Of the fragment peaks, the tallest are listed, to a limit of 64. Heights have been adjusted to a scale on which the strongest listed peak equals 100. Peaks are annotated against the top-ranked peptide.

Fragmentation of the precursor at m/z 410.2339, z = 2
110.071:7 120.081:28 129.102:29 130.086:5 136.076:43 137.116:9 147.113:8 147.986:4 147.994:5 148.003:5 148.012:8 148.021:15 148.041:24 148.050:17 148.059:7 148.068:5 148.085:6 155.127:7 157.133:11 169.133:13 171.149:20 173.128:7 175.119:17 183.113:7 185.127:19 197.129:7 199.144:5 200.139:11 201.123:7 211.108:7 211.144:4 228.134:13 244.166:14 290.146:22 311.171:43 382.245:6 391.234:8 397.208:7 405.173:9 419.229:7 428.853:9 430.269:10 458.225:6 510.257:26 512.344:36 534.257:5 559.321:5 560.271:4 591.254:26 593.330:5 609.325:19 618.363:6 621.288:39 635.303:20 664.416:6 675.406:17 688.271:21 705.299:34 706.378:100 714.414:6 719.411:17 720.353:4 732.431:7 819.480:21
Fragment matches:
136.076  imm Y
185.127  y1
512.344  y4
675.406  y5
714.414  y6-18
732.431  y6
Plausible peptides: {"SGYTLIR[+10.0083]": "80%"}

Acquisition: Origin (species): Homo sapiens. Conditions of this sample: strain: Jurkat T cells with heavy-labelled Raji B cells; material: PD-1-OST affinity-purified complexes from cell lysate; extract: Strep-Tactin affinity purification. For digestion, trypsin was used. The spectra were recorded on Orbitrap Fusion Lumos. Where isotope peaks gave a fragment's charge, it was converted to its singly charged m/z.